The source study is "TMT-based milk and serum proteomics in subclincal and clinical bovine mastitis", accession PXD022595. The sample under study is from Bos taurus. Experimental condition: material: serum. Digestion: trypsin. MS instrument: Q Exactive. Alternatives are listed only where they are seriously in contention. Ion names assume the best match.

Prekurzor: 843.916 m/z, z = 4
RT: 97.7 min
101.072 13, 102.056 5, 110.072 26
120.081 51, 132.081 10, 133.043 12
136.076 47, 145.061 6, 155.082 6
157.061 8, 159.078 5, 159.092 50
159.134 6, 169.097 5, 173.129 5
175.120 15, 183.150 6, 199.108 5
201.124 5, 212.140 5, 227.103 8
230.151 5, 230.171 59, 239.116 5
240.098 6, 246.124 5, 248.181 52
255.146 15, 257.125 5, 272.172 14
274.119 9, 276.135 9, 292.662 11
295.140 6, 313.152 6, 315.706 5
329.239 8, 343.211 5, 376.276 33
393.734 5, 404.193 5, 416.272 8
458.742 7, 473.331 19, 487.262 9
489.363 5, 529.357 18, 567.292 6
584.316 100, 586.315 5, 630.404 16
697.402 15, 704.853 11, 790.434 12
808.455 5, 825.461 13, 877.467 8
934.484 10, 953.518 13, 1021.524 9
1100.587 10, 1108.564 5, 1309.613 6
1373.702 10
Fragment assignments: y1 175.120, y2 272.172, y3 343.211, y5 487.262, y6 584.316, y6^2 292.662, y7 697.402, y8 825.461, y9 953.518, y10 1100.587, y12 1373.702, b1 329.239, b2 416.272, b3 529.357, b4 630.404, b5 790.434, b6 877.467, b7 934.484, b8 1021.524, y2-NH3 255.146, y6-NH3 567.292, internal-SG 145.061, internal-PG 155.082, internal-GT 159.078, internal-AP 169.097, internal-SI-CO 173.129, internal-SI 201.124, internal-SW-CO 246.124, internal-QQ 257.125, internal-SW 274.119, internal-FQ 276.135, internal-PGSA 313.152, internal-FQQ 404.193, Imm-Q 101.072, Imm-F 120.081, Imm-C(cam) 133.043, Imm-Y 136.076, Imm-W 159.092, tag ion 230.171
Possible sequences:
#1 (+229.16)-VSITC(+57.02)SGSSSNVGTGNYVSWFQQIPGSAPR (confident, 99%)
Theoretical neutral mass: 3371.6407 Da
Share of listed intensity explained: 71%
Cleavages seen: 18 of 29
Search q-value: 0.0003
Observed mass: 3371.635 Da